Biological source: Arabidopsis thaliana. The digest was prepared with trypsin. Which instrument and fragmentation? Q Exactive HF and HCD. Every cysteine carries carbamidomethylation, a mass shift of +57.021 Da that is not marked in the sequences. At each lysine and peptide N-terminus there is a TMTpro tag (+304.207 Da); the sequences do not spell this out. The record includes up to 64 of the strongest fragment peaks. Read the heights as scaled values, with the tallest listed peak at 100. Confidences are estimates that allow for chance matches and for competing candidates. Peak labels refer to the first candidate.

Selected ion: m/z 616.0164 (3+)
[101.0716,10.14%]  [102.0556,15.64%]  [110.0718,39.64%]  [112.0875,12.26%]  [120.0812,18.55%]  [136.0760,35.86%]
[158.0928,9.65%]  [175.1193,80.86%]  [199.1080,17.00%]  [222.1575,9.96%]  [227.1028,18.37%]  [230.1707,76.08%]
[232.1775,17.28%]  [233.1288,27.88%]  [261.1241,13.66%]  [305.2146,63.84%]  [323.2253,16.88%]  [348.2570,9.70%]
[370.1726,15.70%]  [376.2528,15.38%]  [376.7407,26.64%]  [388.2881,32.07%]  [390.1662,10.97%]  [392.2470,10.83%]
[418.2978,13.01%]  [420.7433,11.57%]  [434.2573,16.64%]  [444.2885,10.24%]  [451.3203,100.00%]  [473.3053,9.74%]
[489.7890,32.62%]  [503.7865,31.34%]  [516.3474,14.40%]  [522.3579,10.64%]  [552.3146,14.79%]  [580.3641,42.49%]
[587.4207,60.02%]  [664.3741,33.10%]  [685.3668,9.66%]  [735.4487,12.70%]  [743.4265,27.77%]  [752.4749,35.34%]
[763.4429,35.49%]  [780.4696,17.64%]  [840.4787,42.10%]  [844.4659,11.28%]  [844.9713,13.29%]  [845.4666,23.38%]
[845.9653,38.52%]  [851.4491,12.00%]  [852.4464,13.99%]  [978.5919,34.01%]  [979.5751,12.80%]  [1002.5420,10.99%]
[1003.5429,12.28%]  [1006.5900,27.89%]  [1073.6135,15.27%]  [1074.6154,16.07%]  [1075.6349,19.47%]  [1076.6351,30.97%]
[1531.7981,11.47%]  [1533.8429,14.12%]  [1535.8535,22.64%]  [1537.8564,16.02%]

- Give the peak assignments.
  451.3203 is y1 +K, 580.3641 is y2 +E, 743.4265 is y3 +Y, 840.4787 is y4 +P, 420.7433 is y4^2, 780.4696 is b4, 503.7865 is b6^2 +PE, 552.3146 is b7^2 +P, 664.3741 is b3-NH3, 763.4429 is b4-NH3, 752.4749 is a4, 390.1662 is int EPY, 102.0556 is immonium E, 112.0875 is immonium R-NH3, 136.0760 is immonium Y, 305.2146 is cleaved tag

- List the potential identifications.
  RYGVPEPYEK (firm, 99%)

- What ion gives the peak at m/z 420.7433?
  The annotation at m/z 420.7433 is y4^2, which stands for the last 4 residues (PYEK), charge 2+.

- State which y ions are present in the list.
  y1, y2, y3 and y4.

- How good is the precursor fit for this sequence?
  Theoretical m/z 616.0167; mass error -0.4 ppm.